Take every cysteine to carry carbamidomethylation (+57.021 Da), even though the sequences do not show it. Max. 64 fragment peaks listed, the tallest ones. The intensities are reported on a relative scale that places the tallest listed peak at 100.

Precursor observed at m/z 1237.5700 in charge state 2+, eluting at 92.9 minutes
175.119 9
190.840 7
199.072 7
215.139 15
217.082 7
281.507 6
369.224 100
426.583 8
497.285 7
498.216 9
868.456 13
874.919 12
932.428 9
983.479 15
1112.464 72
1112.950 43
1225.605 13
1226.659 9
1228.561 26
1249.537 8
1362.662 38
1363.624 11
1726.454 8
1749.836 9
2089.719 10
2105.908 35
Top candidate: [Gln->pyro-Glu]-QAVSELDEEQHLEDEELQPPR
Probability correct: 99%
Chemical formula: C104H160N28O42
Calculated monoisotopic mass: 2473.1245 Da
Explained intensity: 75%
Cleavages seen: 10 of 20
Source protein: Inner centromere protein (INCENP, Q9NQS7)
Protein positions: 455-475
Stretches of unproven order: Q1-E5, E8-Q10, L12-E13, E15-L17
Identified fragments: 369.224 is y3+ | 1112.464 is b10+ | 1362.662 is y11+ | 2105.908 is b18+ | 1228.561 is parent-H2O++ | 983.479 is y8+ | 868.456 is y7+ | 1225.605 is y10+ | 874.919 is y14++ | 175.119 is y1+ | 932.428 is y15++ | 498.216 is b5+ | 1249.537 is b11+ | 199.072 is internal SE-H2O | 217.082 is internal SE | 497.285 is y4+

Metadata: organism=Homo sapiens. Conditions of this sample: material: erythroid cells differentiated from umbilical cord blood; fraction: SCX fraction 2; method: label-free, Q Exactive. Enzyme used for proteolysis: trypsin. The spectra were recorded with HCD fragmentation.